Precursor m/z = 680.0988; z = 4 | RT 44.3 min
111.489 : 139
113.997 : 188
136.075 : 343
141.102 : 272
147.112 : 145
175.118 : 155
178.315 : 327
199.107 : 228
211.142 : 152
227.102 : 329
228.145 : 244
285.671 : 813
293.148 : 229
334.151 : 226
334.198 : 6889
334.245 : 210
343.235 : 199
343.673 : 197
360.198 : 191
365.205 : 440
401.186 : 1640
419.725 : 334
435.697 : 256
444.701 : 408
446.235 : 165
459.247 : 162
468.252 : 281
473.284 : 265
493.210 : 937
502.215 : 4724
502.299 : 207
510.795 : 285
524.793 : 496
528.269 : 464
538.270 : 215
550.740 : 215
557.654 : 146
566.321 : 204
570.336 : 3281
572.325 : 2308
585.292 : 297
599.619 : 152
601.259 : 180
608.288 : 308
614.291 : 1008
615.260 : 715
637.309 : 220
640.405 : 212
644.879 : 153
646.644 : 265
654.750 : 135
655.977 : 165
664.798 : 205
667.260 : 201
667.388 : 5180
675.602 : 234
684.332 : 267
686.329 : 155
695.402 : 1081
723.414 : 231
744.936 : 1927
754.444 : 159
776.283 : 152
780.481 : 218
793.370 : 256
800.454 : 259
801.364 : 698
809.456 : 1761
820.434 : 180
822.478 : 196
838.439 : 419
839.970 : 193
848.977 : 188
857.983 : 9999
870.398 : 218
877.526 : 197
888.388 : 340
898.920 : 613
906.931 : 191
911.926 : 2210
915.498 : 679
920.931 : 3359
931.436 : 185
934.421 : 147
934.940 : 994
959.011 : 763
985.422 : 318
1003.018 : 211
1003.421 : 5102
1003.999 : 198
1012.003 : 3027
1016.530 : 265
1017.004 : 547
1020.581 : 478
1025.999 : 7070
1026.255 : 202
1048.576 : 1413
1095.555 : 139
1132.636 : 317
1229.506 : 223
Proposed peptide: ARHYGTDSDPEVTRPGTPLPPLANR
Reliability: 0.99
Formula: C117H185N37O38
Error: -0.7 ppm
Explained intensity: 82%
Backbone bonds with an ion: 20 of 24
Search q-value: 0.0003
Precursor neutral mass: 2716.366 Da
Order not fixed by the main ion series: A1-R2, P15-T17, A23-N24
Ion assignments:
857.983 → y16^2
1025.999 → b19^2
334.198 → y6^2
667.388 → y6
1003.421 → b9
502.215 → b9^2
920.931 → b17^2
570.336 → y5
572.325 → y16^3
911.926 → b17-18^2
744.936 → y14^2
809.456 → y15^2
401.186 → b7^2
695.402 → y13^2
614.291 → b17^3
493.210 → b9-18^2
285.671 → y5^2
959.011 → y18^2
615.260 → b11^2
801.364 → b7
915.498 → y17^2
1017.004 → b19-18^2
528.269 → b4
365.205 → b3
444.701 → b8^2
136.075 → immonium Y
888.388 → b8
227.102 → int PE
1132.636 → y11
585.292 → b5
684.332 → b19^3
473.284 → y4
646.644 → b18^3
1016.530 → y19^2
800.454 → y15-18^2
435.697 → b8-18^2
793.370 → b14^2
228.145 → b2
675.602 → parent-18^4
293.148 → b5^2
199.107 → int TP
1229.506 → b11
550.740 → b10^2
664.798 → b12^2
343.673 → b6^2
877.526 → y8
360.198 → y3
848.977 → y16-18^2
686.329 → b6
175.118 → y1
644.879 → y12^2
211.142 → int PL
1095.555 → y21^2

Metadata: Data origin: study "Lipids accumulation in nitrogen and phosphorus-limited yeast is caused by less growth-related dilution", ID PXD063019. Species listed for the study: Yarrowia lipolytica and Rhodotorula toruloides. Conditions of this sample: strain: IFO0880; material: cells; method: label-free data-dependent acquisition, Orbitrap Fusion Lumos. Proteins were proteolysed with trypsin. Fragmentation was carried out by HCD.